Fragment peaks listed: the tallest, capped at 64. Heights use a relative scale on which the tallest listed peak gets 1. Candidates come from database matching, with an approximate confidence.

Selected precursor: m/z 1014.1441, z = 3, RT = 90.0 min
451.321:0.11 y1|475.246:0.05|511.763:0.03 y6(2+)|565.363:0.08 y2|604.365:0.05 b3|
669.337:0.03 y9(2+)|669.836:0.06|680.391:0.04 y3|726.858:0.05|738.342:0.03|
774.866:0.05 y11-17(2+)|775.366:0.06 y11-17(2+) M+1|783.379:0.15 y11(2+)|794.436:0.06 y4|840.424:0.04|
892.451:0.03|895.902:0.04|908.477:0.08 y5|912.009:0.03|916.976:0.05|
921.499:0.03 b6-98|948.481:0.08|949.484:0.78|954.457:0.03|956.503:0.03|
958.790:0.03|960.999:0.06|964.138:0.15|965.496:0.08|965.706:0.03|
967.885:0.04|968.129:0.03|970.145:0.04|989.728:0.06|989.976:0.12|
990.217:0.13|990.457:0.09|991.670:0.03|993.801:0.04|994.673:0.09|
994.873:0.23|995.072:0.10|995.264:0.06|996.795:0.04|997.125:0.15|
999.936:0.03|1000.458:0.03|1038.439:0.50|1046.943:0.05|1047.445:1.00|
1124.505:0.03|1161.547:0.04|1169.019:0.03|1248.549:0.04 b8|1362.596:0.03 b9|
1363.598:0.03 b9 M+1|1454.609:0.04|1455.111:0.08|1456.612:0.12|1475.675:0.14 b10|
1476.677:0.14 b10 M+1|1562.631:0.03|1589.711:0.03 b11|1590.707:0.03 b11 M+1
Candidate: [+304.2071]-GEITS[+79.9663]FDNNINNSDLNNNDNK[+304.2071] (0.70); [+304.2071]-GEIT[+79.9663]SFDNNINNSDLNNNDNK[+304.2071] (0.30)
Protein: HECT-type E3 ubiquitin transferase (PF3D7_0704600, C0H4K6); Location: 2294-2314; Measured neutral mass: 3039.410 Da

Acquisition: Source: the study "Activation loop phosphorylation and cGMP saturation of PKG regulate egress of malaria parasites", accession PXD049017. This one is from Plasmodium falciparum 3D7. The sample: strain: 3D7; material: schizonts; treatment: compound 2 for 2 h then washout for 15 min; extract: phosphopeptides (SMOAC TiO2 and Fe-NTA), high pH reversed-phase fraction; tmt mix: PKG-GFP control, pkg T695A and pkg T695E lines (rapamycin treated), 3 biological x 2 technical replicates; fraction: 4. Proteins were digested with trypsin. Acquisition details: instrument Orbitrap Eclipse, fragmentation CID.